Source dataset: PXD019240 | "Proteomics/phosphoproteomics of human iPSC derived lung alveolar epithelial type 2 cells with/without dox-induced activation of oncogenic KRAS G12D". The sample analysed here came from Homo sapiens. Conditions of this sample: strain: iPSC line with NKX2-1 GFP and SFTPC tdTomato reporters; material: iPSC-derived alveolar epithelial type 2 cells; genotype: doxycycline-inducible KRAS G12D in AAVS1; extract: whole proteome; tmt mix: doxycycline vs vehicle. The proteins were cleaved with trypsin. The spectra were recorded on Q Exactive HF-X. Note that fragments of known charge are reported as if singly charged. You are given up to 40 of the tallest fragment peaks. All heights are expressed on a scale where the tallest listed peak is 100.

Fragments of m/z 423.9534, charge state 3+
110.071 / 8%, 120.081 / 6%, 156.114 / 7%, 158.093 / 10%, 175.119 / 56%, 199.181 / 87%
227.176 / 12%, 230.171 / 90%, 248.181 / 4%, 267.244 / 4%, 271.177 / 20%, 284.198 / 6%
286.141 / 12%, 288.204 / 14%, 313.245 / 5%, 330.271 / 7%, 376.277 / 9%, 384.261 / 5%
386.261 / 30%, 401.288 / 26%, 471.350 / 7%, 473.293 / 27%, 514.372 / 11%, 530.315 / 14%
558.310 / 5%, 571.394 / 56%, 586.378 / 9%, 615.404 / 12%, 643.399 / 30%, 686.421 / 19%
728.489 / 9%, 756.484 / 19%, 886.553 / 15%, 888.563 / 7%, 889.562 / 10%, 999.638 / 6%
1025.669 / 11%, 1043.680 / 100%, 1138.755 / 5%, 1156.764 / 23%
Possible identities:
- LIK[+229.1629]DGLIIR: almost certain
Chemical formula: C56[13C]4H109N14[15N]O14
Precursor error: +0.1 ppm
Cleavages seen: 8 of 8
From protein: Large ribosomal subunit protein eL19 (RPL19, P84098)
Protein's organism: Homo sapiens
Order taken from the database: none
Assignments: 1043.680 -> y(7), 230.171 -> tag ion, 199.181 -> a(2), 571.394 -> y(5), 175.119 -> y(1), 643.399 -> int IK[+229.1629]DG, 386.261 -> y(8)^3+, 473.293 -> int K[+229.1629]D, 401.288 -> y(3), 1156.764 -> y(8), 271.177 -> y(2)-NH3, 686.421 -> y(6), 756.484 -> b(5), 530.315 -> int K[+229.1629]DG, 288.204 -> y(2), 286.141 -> int DGL, 227.176 -> b(2), 514.372 -> y(4), 1025.669 -> y(7)-H2O, 158.093 -> y(1)-NH3, 728.489 -> a(5), 586.378 -> int IK[+229.1629]D, 471.350 -> int IK[+229.1629], 284.198 -> int GLI, 384.261 -> y(3)-NH3, 1138.755 -> y(8)-H2O